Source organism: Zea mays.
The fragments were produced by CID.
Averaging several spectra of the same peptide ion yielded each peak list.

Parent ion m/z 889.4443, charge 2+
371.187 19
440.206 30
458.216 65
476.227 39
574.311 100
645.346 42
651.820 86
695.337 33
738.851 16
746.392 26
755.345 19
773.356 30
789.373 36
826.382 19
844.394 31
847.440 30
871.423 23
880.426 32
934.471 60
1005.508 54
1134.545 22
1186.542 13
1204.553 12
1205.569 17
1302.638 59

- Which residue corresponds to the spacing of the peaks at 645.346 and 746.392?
  A gap of 101.046 fits threonine (T), residue mass 101.048.

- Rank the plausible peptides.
    SLTSSPAEASTTAPATSAK [99%]

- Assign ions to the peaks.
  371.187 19 b4-H2O
440.206 30 n/a
458.216 65 b5-H2O
476.227 39 b5
574.311 100 y6
645.346 42 y7
651.820 86 y14^2+
695.337 33 y15^2+
738.851 16 y16^2+
746.392 26 y8
755.345 19 b8-H2O
773.356 30 b8
789.373 36 y17^2+
826.382 19 b9-H2O
844.394 31 b9
847.440 30 y9
871.423 23 n/a
880.426 32 prec-H2O^2+
934.471 60 y10
1005.508 54 y11
1134.545 22 y12
1186.542 13 b13-H2O
1204.553 12 b13
1205.569 17 b13 M+1
1302.638 59 y14

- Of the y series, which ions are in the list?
  y6, y7, y8, y9, y10, y11, y12, y14, y15, y16 and y17.

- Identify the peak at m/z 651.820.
  Ion y14^2+ is the peak at m/z 651.820: the last 14 residues (PAEASTTAPATSAK), charge 2+.

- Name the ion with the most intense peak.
  You are looking at y6 at m/z 574.311, which corresponds to the last 6 residues (PATSAK), charge 1+.

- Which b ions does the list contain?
  b5, b8, b9 and b13.